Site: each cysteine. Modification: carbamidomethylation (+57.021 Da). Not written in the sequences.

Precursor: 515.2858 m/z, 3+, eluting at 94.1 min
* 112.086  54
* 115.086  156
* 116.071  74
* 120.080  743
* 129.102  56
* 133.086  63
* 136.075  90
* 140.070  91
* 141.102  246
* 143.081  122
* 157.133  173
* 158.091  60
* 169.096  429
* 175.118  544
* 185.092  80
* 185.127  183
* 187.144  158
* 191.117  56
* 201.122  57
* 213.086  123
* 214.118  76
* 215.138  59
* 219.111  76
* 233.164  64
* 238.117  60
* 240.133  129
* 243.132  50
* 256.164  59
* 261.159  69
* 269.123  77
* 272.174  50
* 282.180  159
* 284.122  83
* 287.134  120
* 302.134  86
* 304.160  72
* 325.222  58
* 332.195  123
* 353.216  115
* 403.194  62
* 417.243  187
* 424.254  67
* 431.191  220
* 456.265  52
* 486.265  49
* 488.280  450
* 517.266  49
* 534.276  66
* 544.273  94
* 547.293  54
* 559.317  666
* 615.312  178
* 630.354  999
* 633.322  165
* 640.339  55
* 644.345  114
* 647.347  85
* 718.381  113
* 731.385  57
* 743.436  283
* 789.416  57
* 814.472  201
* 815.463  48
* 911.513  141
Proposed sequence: ETAFLAPAIAAALER
Estimated probability: 99%
PTMs: none
Formula: C70H114N18O21
Theoretical neutral mass: 1542.8406 Da
Precursor mass error: -3.2 ppm
Matched intensity: 81%
Bonds covered: 10 of 14
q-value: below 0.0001
From protein: Uncharacterized protein (NITMOv2_1264, A0A0K2GAR3)
Organism: Nitrospira moscoviensis
Matched peaks: 112.086 (imm. R-NH3) | 115.086 (internal AA-CO) | 120.080 (imm. F) | 141.102 (internal AP-CO) | 143.081 (internal AA) | 157.133 (internal LA-CO) | 158.091 (y1-NH3) | 169.096 (internal AP) | 175.118 (y1) | 185.127 (internal LA) | 191.117 (internal AF-CO) | 213.086 (b2-H2O) | 214.118 (internal AAA) | 215.138 (internal LE-CO) | 219.111 (internal AF) | 233.164 (internal FL-CO) | 240.133 (internal APA) | 243.132 (internal LE) | 256.164 (internal AIA) | 261.159 (internal FL) | 282.180 (internal LAP) | 284.122 (b3-H2O) | 287.134 (y2-NH3) | 302.134 (b3) | 304.160 (y2) | 332.195 (internal AFL) | 353.216 (internal LAPA) | 417.243 (y3) | 424.254 (internal PAIAA) | 431.191 (b4-H2O) | 456.265 (y9(2+)) | 488.280 (y4) | 544.273 (b5-H2O) | 559.317 (y5) | 615.312 (b6-H2O) | 630.354 (y6) | 633.322 (b6) | 743.436 (y7) | 814.472 (y8)

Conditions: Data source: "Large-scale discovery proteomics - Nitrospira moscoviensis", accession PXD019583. organism=Nitrospira moscoviensis. Sample conditions: run type: fraction series; strain: M-1; genome: NZ_CP011801.1; material: cells; medium: NOB mineral salts medium with nitrite; setting: membrane bioreactor, steady state; extract: soluble protein fraction, high pH reversed-phase fractionated; fraction: high pH fraction 6. Proteins were proteolysed with trypsin. Spectrometer: Q Exactive.